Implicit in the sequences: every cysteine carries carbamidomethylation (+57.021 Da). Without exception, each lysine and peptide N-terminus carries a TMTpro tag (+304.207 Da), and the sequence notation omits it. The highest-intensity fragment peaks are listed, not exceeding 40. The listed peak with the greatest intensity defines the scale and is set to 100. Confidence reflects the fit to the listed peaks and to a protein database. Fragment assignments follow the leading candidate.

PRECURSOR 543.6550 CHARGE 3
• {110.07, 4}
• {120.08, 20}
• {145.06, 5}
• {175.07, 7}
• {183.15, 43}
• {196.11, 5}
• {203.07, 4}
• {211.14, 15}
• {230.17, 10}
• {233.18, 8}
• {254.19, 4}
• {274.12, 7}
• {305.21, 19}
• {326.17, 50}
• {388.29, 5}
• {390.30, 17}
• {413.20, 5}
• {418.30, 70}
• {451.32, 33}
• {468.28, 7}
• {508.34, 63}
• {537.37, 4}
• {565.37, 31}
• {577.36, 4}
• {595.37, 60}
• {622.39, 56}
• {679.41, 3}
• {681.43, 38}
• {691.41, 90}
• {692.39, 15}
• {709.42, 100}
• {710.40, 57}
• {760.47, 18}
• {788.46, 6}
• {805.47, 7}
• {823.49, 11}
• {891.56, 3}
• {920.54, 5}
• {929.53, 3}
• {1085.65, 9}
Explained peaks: imm F = 120.08 | int(GS) = 145.06 | int(DS-CO) = 175.07 | int(PL-CO) = 183.15 | int(DS) = 203.07 | int(PL) = 211.14 | cleaved tag = 305.21 | int(PLD) = 326.17 | a1 = 390.30 | int(SPLD) = 413.20 | b1 = 418.30 | y1 = 451.32 | y2 = 508.34 | a2 = 537.37 | b2 = 565.37 | y3-H2O = 577.36 | y3 = 595.37 | b3 = 622.39 | a4 = 681.43 | b4-H2O = 691.41 | y4-H2O = 692.39 | b4 = 709.42 | y4 = 710.40 | b5-H2O = 788.46 | y5-H2O = 805.47 | y5 = 823.49 | y6 = 920.54
Leading candidate: LFGSPLDSGK
Estimated probability: 99%
Could also be: -
Mods: only the fixed ones | Calculated mass: 1627.9431 Da | Precursor mass error: +0.1 ppm | Share of listed intensity explained: 91% | Observed mass: 1627.943 Da | Order not shown by the fragments: none

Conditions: The sample under study is from Python bivittatus. Recorded for this sample: material: heart ventricle tissue; mixed: pooled feeding timepoints (TMT multiplex). Peptides were generated by digestion with trypsin. These spectra were measured on Q Exactive HF-X. Fragments with a clear isotope pattern were recalculated as singly charged ions.